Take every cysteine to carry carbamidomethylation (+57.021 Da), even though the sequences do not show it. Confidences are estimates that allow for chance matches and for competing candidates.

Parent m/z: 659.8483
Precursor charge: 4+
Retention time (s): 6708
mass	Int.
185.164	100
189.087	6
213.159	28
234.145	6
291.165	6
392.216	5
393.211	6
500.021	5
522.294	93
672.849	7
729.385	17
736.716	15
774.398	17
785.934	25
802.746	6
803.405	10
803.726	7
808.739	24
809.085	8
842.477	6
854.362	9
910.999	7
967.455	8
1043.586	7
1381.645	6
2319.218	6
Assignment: LVTDGTDNHLILWDLRPEGVTGSK [99%]
Mods: none; Elemental formula: C116H186N32O38; Calculated monoisotopic mass: 2635.3606 Da; Intensity explained: 83%; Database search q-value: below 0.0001; Protein's organism: Chlamydomonas reinhardtii; Measured neutral mass: 2635.364 Da; Order taken from the database: L1-V2, T3-D4, G5-N8, W13-D14, L15-R16, P17-V20, S23-K24
Peak identities: [(185.16, "a(2)"), (213.16, "b(2)"), (234.15, "y(2)"), (291.17, "y(3)"), (392.22, "y(4)"), (522.29, "y(10)²⁺"), (672.85, "y(12)²⁺"), (729.39, "y(13)²⁺"), (736.72, "y(20)³⁺"), (774.40, "y(8)"), (785.93, "y(14)²⁺"), (808.74, "y(22)³⁺"), (842.48, "y(15)²⁺"), (911.00, "y(16)²⁺"), (1043.59, "y(10)")]

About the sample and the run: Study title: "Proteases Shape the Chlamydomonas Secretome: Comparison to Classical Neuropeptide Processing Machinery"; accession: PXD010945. The sample is from Chlamydomonas reinhardtii. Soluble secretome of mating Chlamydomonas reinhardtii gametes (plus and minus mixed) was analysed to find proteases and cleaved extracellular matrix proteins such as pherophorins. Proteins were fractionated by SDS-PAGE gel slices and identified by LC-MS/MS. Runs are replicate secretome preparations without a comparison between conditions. Conditions of this sample: material: soluble secretome of mating gametes; extract: SDS-PAGE gel slice, tryptic digest. enzyme=trypsin. The mass spectrometer used for acquisition was Orbitrap Fusion.